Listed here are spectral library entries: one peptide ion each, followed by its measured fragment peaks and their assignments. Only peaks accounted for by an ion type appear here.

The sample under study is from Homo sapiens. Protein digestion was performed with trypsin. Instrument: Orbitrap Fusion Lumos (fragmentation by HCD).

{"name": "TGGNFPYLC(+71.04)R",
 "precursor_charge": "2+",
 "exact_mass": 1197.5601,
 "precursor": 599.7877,
 "msms": [[120.081, 14.04, "Imm-F"], [136.076, 8.62, "Imm-Y"], [159.076, 8.92, "b2"], [175.119, 11.85, "y1"], [216.098, 6.63, "b3"], [229.093, 3.73, "int GGN"], [330.141, 10.88, "b4"], [349.166, 6.12, "y2"], [361.687, 7.96, "y5++"], [449.216, 4.56, "a5"], [460.185, 5.33, "b5-NH3"], [462.251, 5.38, "y3"], [477.210, 7.65, "b5"], [625.315, 10.71, "y4"], [722.367, 100.00, "y5"], [869.435, 15.26, "y6"], [983.480, 4.41, "y7"], [1040.502, 6.43, "y8"]]}
Reliability: 0.90